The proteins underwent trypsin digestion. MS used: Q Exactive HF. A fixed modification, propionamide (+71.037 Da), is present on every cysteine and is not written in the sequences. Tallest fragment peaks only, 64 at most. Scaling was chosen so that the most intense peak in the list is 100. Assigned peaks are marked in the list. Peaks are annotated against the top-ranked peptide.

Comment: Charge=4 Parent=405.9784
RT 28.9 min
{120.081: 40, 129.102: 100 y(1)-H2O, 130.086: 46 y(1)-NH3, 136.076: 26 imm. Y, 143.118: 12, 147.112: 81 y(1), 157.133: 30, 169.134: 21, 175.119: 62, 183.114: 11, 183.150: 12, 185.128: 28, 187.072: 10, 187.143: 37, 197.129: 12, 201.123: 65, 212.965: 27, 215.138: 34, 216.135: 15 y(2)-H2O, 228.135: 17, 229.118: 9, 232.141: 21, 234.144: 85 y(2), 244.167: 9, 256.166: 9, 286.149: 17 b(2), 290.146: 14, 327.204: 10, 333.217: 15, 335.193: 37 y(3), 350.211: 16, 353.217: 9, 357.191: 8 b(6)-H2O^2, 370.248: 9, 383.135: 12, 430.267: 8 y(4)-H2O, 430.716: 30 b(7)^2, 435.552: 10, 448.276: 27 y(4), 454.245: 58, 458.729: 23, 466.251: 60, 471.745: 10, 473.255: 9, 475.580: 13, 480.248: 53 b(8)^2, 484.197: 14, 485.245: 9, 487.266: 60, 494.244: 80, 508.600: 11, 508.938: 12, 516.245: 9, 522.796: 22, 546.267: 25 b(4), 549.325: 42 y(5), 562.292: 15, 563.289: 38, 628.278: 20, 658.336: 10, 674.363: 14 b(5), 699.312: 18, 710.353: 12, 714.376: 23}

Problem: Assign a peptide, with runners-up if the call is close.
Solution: REPYKGEVITLTSK
Reliability: 99%
Not ruled out: none in contention

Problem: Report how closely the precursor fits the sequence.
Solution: The m/z should be 405.9793 in theory, so the error is -2.3 ppm.